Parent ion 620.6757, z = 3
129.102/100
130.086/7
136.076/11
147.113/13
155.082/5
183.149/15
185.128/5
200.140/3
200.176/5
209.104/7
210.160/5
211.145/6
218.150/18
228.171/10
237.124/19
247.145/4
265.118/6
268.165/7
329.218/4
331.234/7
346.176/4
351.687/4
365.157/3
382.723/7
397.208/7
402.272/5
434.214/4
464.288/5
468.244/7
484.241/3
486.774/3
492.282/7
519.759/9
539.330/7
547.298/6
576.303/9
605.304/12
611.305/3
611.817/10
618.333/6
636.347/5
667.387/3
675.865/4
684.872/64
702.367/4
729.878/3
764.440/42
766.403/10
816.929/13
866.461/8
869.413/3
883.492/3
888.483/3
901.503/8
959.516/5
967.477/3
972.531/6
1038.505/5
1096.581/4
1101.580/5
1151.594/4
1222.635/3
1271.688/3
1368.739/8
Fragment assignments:
ion	m/z
y1	147.11
y2	218.15
y3	331.23
y4	402.27
y5	539.33
y6	667.39
y7	764.44
y7++	382.72
y8	901.50
y9	972.53
y9++	486.77
y10	1101.58
y12	1271.69
y12++	636.35
y13	1368.74
y13++	684.87
y14++	766.40
y15++	816.93
y16++	866.46
b2	228.17
b3	329.22
b4	492.28
b8	888.48
b9	959.52
b10	1096.58
b13++	729.88
y1-H2O	129.10
y1-NH3	130.09
y2-H2O	200.14
y13-H2O++	675.87
b2-H2O	210.16
b2-NH3	211.15
a2	200.18
a4	464.29
int. PG	155.08
int. AL	185.13
int. AH	209.10
int. TY-CO	237.12
int. TY	265.12
int. PGL	268.17
int. PGLE	397.21
int. AHPQ	434.21
int. PGLEA	468.24
int. PQHAL	547.30
int. PGLEAH	605.30
int. PQHALA	618.33
Y immonium	136.08
Possible sequences:
- KVTYPGLEAHPQHALAK: secure
Molecular formula: C85H134N24O23
Calculated mass: 1859.0054 Da
Share of listed intensity explained: 85%
Bond coverage: 15 of 16
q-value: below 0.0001
From protein: Cys/Met metabolism PLP-dependent enzyme (MXAN_2035, Q1DAQ9)
Stretches of unproven order: G6-L7

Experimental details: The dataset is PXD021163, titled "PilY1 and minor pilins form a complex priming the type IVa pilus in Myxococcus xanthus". The sample material stems from Myxococcus xanthus DK 1622. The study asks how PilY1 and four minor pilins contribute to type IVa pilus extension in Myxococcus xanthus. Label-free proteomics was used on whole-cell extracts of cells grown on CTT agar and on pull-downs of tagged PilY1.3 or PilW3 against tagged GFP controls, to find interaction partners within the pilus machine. The sample: strain: DK1622 derivative. Proteins were subjected to digestion with trypsin. Instrument used: Q Exactive.